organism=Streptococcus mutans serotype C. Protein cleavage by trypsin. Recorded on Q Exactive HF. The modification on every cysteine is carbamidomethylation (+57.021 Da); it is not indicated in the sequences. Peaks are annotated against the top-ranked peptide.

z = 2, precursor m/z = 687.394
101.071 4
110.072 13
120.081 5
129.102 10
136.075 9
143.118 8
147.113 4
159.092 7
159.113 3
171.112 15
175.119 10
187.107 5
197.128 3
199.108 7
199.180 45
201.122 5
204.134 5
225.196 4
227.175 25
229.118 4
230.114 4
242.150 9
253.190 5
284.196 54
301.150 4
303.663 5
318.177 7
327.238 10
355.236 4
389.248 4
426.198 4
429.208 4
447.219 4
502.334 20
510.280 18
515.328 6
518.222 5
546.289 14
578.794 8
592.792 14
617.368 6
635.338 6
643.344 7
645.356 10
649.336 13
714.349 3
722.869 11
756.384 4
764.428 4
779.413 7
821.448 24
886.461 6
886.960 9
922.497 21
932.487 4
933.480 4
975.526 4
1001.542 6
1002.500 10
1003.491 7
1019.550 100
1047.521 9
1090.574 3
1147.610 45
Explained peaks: immonium F 120.081 | LG-CO internal 143.118 | LG internal 171.112 | y1 175.119 | PT internal 199.108 | a2 199.180 | DI-CO internal 201.122 | b2 227.175 | DI internal 229.118 | LGA internal 242.150 | b3 284.196 | a4 327.238 | b4 355.236 | y3 389.248 | y4 502.334 | y9++ 510.280 | PTGFD internal 518.222 | y6 764.428 | y7 821.448 | y8 922.497 | y9-H2O 1001.542 | y9 1019.550 | y11 1147.610
Candidate: LLGAPTGFDITIR [high]
Formula: C63H104N16O18 | Monoisotopic mass: 1372.7715 Da | Share of listed intensity explained: 63% | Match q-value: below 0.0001 | From protein: Formate--tetrahydrofolate ligase (fhs, Q59925) | Position in protein: 499-511 | Organism: Streptococcus mutans | Neutral mass: 1372.773 Da
Probable second peptide in the scan: FRVVSGASENHLFLVDVTQVVENGK (4+, m/z 686.86): y1 147.113 | y2 204.134 | y3 318.177 | y4 447.219 | y5 546.289 | y6 645.356 | b9 933.480 | b10 1047.521